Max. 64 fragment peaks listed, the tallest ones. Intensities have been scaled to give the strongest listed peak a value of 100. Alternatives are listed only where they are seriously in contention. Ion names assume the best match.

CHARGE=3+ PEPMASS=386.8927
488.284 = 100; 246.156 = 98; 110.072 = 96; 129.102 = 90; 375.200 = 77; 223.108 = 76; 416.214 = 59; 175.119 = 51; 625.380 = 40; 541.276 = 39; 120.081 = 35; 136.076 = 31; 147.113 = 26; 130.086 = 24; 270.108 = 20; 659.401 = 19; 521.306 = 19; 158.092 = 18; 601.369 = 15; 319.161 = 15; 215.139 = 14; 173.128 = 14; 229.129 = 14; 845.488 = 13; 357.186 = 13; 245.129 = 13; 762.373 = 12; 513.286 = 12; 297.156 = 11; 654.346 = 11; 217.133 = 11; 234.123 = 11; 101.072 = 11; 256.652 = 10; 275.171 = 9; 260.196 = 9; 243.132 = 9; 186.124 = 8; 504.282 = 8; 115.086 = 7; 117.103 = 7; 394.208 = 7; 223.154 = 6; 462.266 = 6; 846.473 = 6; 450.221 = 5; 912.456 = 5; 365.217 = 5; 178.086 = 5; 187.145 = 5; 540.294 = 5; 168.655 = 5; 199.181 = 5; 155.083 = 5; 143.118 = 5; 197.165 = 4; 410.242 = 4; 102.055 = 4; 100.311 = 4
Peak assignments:
- y1 +R, 175.12
- y2 +A, 246.16
- y3 +E, 375.20
- y4 +L, 488.28
- y5 +I, 601.37
- y7 +PF, 845.49
- y2-NH3, 229.13
- y3-H2O, 357.19
- b3-NH3, 297.16
- b4-NH3, 394.21
- b5-H2O, 540.29
- b5-NH3, 541.28
- a1, 101.07
- a2, 158.09
- imm(E), 102.06
- imm(F), 120.08
Candidate sequences:
1. QGKPFILEAR, secure
PTMs: none
Elemental formula: C53H87N15O14
Cleavages seen: 6 of 9
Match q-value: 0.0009
Protein match: Peptide deformylase 1 (defA, P94462)
Location: 114-123
Protein's organism: Bacillus subtilis
Measured neutral mass: 1157.656 Da
Order not shown by the fragments: Q1-K3, P4-F5

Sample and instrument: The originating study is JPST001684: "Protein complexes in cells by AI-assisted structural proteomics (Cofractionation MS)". The biological material was derived from Bacillus subtilis subsp. subtilis str. 168. Experimental condition: strain: 168. Protease used: trypsin. The spectra were recorded on Q Exactive.